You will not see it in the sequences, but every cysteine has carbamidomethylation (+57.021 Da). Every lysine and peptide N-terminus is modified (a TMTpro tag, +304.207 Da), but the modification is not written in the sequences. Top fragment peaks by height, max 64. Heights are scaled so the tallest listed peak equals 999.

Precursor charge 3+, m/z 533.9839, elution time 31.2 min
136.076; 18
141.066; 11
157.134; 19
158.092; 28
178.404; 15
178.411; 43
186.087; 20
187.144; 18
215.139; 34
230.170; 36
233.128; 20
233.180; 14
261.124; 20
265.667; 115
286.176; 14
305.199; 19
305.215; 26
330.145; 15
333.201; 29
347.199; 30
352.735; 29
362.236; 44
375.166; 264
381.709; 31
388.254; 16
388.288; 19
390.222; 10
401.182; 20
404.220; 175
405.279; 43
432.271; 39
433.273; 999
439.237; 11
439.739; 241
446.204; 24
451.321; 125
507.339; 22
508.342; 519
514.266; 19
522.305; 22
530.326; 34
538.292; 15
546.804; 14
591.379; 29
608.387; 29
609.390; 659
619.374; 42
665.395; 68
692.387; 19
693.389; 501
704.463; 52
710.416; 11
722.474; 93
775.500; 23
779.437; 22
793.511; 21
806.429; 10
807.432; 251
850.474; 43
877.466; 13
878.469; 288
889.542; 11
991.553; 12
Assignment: GAPYNALTGK
Assignment confidence: 99%
Close rivals: -
Modified residues: only the fixed ones | Explained intensity: 80% | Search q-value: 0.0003
Ions assigned: 433.27 is b2 | 609.39 is y3 | 508.34 is y2 | 693.39 is b4 | 878.47 is b6 | 375.17 is int(PYN) | 807.43 is b5 | 451.32 is y1 | 722.47 is y4 | 665.40 is a4 | 704.46 is y4-H2O | 362.24 is b1 | 405.28 is a2 | 850.47 is a6 | 530.33 is b3 | 215.14 is int(LT) | 352.74 is y4-H2O²⁺ | 591.38 is y3-H2O | 158.09 is int(NA-CO) | 305.22 is tag ion | 446.20 is int(APYN) | 775.50 is y5-H2O | 779.44 is a5 | 793.51 is y5 | 261.12 is int(PY) | 186.09 is int(NA) | 233.13 is int(PY-CO) | 305.20 is y3²⁺ | 136.08 is immonium Y | 187.14 is int(LT-CO) | 388.25 is y5-H2O²⁺ | 286.18 is int(ALT) | 991.55 is b7 | 889.54 is y6-H2O

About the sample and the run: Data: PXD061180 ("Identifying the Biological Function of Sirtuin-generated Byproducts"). The material is from Homo sapiens. Proteins were digested with trypsin. Mass spectrometer Orbitrap Fusion Lumos, fragmentation HCD.